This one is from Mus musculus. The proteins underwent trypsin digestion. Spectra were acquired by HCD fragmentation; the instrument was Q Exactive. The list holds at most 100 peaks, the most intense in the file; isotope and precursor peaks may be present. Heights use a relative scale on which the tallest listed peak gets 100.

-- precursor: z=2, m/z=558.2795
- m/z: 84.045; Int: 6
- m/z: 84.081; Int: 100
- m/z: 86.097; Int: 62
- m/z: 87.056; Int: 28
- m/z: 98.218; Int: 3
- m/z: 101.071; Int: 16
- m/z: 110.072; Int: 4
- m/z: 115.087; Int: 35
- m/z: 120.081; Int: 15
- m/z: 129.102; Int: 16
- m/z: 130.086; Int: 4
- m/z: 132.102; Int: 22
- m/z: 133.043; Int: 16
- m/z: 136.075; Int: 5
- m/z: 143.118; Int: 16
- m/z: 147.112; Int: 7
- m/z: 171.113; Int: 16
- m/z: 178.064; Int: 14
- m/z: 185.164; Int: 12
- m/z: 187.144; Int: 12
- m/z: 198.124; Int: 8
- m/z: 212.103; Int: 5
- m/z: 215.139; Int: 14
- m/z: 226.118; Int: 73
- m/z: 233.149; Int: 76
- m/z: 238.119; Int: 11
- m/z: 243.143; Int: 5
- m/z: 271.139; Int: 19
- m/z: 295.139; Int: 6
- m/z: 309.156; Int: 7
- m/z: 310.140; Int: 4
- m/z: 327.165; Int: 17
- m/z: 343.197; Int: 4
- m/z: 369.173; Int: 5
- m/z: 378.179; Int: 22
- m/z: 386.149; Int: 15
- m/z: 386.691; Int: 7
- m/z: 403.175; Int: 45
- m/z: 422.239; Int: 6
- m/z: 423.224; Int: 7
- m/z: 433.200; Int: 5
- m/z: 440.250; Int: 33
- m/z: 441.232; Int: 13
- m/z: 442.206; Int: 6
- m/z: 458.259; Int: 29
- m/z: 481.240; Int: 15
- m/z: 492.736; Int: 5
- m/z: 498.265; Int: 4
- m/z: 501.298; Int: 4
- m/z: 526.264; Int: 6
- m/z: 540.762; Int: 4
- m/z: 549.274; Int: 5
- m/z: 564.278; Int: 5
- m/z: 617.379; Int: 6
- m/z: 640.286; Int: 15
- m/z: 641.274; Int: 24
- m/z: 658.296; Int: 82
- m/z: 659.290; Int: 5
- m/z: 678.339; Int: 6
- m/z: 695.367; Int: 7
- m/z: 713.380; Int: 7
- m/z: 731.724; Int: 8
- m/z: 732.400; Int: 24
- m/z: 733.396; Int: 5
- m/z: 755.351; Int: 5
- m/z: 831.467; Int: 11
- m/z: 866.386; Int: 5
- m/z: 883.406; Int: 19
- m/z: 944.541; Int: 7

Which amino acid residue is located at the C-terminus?
L/I, that is, leucine or isoleucine.

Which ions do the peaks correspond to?
132.102	y1 +L
233.149	y2 +T
458.259	y4 +PQ
713.380	y7 +PSA
403.175	b2 +C[Carbamidomethyl]K[GG]
658.296	b5 +PSA
755.351	b6 +P
378.179	b6++
883.406	b7 +Q
442.206	b7++
492.736	b8++ +T
215.139	y2-H2O
343.197	y3-H2O
440.250	y4-H2O
441.232	y4-NH3
695.367	y7-H2O
386.149	b2-NH3
640.286	b5-H2O
641.274	b5-NH3
369.173	b6-H2O++
866.386	b7-NH3
433.200	b7-H2O++
133.043	a1
549.274	precursor-H2O++
198.124	int. PQ-CO
226.118	int. PQ
309.156	int. PQT-H2O
327.165	int. PQT
481.240	int. PSAPQ
498.265	int. K[GG]PSA
84.045	Q-NH3 immonium
86.097	L/I immonium
101.071	Q immonium

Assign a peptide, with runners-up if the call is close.
C[Carbamidomethyl]K[GG]PSAPQTL [near certain]

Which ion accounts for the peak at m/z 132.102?
Assignment for m/z 132.102: y1, i.e. the last residue (L), charge 1+.

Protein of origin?
Protein THEMIS2 (Themis2, Q91YX0), residues 169 to 177.